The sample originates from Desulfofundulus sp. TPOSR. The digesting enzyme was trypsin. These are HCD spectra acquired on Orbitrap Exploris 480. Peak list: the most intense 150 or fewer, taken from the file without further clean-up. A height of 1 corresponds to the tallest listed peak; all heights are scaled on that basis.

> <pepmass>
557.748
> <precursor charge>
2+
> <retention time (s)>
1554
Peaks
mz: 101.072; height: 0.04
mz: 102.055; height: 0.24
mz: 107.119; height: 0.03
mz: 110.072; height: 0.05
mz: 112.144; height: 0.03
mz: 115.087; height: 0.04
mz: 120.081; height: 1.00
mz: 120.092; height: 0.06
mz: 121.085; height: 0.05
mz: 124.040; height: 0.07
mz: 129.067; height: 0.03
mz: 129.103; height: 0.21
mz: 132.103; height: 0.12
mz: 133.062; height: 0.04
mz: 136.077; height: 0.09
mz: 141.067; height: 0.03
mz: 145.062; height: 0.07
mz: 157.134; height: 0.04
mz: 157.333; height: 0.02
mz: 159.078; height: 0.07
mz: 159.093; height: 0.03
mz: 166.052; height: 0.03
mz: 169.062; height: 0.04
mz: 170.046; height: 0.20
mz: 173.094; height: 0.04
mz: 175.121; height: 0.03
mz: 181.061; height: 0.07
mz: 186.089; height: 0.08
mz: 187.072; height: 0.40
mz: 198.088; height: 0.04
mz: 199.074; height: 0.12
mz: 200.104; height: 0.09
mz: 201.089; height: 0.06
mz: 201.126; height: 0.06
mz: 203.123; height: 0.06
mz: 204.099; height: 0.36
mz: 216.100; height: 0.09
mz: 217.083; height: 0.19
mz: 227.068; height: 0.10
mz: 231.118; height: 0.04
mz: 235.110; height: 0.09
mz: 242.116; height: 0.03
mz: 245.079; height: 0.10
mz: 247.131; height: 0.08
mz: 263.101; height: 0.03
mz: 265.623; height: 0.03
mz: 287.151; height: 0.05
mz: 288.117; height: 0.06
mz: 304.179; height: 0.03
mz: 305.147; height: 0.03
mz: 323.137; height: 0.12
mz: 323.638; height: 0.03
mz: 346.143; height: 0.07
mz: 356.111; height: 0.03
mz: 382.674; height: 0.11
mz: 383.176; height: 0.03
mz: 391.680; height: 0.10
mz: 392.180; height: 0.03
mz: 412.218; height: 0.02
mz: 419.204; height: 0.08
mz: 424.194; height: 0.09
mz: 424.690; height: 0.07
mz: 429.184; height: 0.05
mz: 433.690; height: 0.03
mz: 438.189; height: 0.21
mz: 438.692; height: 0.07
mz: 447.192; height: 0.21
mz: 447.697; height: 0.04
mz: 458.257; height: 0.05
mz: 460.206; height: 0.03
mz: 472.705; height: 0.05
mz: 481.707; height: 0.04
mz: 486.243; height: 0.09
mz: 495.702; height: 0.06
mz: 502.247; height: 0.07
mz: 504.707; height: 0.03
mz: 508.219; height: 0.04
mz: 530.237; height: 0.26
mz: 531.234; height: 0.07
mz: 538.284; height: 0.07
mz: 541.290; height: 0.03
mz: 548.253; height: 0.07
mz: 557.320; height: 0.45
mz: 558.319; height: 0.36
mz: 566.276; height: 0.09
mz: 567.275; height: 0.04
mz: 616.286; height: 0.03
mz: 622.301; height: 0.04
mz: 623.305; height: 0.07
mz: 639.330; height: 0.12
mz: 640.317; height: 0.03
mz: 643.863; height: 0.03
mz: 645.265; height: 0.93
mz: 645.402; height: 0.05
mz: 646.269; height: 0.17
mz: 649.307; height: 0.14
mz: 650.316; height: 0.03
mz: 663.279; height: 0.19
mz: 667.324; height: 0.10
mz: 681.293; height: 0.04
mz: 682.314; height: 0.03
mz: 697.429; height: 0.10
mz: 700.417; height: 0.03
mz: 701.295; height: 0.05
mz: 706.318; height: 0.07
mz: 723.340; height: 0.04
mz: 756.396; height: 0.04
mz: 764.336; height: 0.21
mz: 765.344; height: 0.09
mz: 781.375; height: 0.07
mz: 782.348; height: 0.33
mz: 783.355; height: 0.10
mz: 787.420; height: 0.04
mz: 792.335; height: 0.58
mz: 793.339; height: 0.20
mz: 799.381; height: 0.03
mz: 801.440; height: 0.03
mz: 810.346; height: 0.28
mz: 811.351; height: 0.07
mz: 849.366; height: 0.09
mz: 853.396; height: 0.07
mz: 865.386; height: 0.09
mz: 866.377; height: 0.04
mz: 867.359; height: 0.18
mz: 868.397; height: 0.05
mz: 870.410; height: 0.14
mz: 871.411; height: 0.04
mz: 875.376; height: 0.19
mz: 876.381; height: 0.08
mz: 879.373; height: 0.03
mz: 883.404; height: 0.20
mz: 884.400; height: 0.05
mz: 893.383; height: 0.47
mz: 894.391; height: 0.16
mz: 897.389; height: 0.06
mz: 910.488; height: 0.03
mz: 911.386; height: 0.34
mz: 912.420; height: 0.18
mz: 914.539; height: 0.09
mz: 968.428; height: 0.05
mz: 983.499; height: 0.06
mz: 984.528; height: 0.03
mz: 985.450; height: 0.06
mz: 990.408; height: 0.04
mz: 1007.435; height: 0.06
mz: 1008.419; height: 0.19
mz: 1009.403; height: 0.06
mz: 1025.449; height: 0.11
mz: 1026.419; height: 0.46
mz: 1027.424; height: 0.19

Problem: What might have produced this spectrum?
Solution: EDFRDFTNA
Match probability: 0.99

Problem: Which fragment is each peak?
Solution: y2 (204.099) | y3 (305.147) | y6 (723.340) | y7 (870.410) | y8 (985.450) | b2 (245.079) | b4 (548.253) | b5 (663.279) | b6 (810.346) | b7 (911.386) | b8 (1025.449) | y2-H2O (186.089) | y2-NH3 (187.072) | y3-NH3 (288.117) | y6-NH3 (706.318) | y7-NH3 (853.396) | y8-NH3 (968.428) | b2-H2O (227.068) | b4-H2O (530.237) | b4-NH3 (531.234) | b4-H2O++ (265.623) | b5-H2O (645.265) | b5-H2O++ (323.137) | b6-H2O (792.335) | b7-H2O (893.383) | b7-H2O++ (447.192) | b8-H2O (1007.435) | b8-NH3 (1008.419) | b8-NH3++ (504.707) | a1 (102.055) | a2 (217.083) | a6 (782.348) | a7 (883.404) | internal-TN-H2O (198.088) | internal-TN (216.100) | internal-FR (304.179) | internal-DFR (419.204) | internal-FRDF (566.276) | Imm-F (120.081) | Imm-F M+1 (121.085) | b5-H2O++ M+1 (323.638) | b7-H2O++ M+1 (447.697) | internal-FRDF M+1 (567.275) | b5-H2O M+1 (646.269) | a6 M+1 (783.355) | b6-H2O M+1 (793.339) | b6 M+1 (811.351) | y7 M+1 (871.411) | a7 M+1 (884.400) | b7-H2O M+1 (894.391)

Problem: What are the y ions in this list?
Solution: y2, y3, y6, y7 and y8.

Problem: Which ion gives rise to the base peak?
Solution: m/z: 120.081 | Ion: Imm-F | Description: the immonium ion of phenylalanine